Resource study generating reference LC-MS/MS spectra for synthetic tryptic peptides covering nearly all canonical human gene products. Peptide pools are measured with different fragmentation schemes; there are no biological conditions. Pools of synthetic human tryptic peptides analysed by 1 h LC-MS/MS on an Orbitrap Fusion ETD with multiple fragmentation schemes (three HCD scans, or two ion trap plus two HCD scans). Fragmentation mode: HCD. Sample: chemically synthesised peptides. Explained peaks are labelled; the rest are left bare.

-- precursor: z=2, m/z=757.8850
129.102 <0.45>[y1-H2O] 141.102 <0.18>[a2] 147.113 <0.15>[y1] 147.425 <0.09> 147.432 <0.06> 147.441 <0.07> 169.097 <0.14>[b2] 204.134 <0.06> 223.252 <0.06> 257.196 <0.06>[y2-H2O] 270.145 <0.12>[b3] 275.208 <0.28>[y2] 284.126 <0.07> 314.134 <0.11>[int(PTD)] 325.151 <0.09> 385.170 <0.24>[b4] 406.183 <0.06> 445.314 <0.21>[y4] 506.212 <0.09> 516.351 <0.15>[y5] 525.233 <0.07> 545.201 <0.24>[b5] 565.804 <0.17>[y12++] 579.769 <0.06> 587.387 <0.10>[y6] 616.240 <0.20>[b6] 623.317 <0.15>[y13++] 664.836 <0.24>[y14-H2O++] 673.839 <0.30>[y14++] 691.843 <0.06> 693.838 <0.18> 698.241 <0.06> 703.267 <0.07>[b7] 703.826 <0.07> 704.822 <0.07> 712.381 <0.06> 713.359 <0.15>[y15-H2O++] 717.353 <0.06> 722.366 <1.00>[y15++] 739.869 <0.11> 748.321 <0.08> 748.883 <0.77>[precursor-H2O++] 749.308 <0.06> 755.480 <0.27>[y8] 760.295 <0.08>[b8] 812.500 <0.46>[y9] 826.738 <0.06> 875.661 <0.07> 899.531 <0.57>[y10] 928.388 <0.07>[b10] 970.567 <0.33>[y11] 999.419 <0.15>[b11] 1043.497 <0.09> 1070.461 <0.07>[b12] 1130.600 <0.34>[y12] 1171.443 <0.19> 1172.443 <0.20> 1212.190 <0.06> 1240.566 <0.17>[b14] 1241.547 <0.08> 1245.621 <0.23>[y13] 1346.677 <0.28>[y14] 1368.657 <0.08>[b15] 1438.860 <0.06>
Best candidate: APTDC[+57.0215]ASGPAAAGIKK (prob. 0.99)
PTMs: carbamidomethylation on C5
Formula: C63H107N19O22S
Mass error: -0.3 ppm
Intensity explained: 78%
Bonds covered: 13 of 15